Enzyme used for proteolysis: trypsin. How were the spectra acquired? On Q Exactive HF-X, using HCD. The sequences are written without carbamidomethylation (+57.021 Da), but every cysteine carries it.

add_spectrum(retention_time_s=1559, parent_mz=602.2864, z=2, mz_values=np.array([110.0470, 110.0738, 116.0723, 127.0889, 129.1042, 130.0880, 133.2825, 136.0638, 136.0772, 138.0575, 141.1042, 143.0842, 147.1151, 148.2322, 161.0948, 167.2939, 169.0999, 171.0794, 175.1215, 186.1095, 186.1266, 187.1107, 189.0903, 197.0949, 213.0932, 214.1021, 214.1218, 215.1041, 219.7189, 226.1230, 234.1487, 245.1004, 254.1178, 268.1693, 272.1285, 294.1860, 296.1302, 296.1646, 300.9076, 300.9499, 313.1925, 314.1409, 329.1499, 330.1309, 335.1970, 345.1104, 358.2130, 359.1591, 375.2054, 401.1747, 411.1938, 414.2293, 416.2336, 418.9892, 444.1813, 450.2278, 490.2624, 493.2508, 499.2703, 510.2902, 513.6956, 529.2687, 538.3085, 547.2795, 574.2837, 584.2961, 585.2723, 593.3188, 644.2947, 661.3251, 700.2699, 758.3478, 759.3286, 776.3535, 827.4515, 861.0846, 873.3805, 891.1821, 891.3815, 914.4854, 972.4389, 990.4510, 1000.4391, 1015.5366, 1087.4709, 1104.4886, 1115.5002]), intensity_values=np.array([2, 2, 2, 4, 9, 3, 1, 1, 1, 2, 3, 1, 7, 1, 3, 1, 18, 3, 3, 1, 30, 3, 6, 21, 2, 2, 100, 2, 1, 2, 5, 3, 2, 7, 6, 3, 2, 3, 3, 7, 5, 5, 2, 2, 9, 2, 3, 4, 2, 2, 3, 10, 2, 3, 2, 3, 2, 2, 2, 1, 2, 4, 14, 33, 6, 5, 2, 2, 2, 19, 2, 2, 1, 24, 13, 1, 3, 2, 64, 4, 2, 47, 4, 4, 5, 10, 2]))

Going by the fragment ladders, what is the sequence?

Neutral precursor mass: 1202.558 Da, from m/z 602.2864 at charge 2+.

y ladder as read from the C-terminus, with water plus a proton (19.018) as the base:
y1 147.1151: +128.0973 = K
y2 234.1487: +87.0336 = S
y3 335.1970: +101.0483 = T
y4 450.2278: +115.0308 = D
y5 547.2795: +97.0517 = P
y6 661.3251: +114.0456 = N
y7 776.3535: +115.0284 = D
y8 891.3815: +115.0280 = D
y9 990.4510: +99.0695 = V
y10 1104.4886: +114.0376 = N
Gap from the last y ion to MH+: 99.08 = V

b ladder (N-terminus first), start = proton (1.007):
b2 214.1218: +213.1145 = a gap that could be G + R, or N + V
b3 313.1925: +99.0707 = V

The match is the peptide VNVDDNPDTSK. Its calculated mass is 1202.542 Da.

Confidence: 0.99
Peak labels:
214.1218: b2
891.3815: y8
990.4510: y9
547.2795: y5
186.1266: a2
776.3535: y7
197.0949: b2-NH3
661.3251: y6
1104.4886: y10
335.1970: y3
129.1042: y1-H2O
147.1151: y1
189.0903: internal-TS
314.1409: internal-PDT
313.1925: b3
234.1487: y2
1087.4709: y10-NH3
529.2687: y5-H2O
171.0794: internal-TS-H2O
411.1938: b4-NH3
161.0948: internal-TS-CO
296.1646: b3-NH3
130.0880: y1-NH3
187.1107: internal-VD-CO
450.2278: y4
444.1813: internal-NVDD
329.1499: internal-NVD
644.2947: y6-NH3
972.4389: y9-H2O
758.3478: y7-H2O
345.1104: internal-DDN
215.1041: internal-VD
401.1747: internal-PDTS
296.1302: internal-PDT-H2O
759.3286: y7-NH3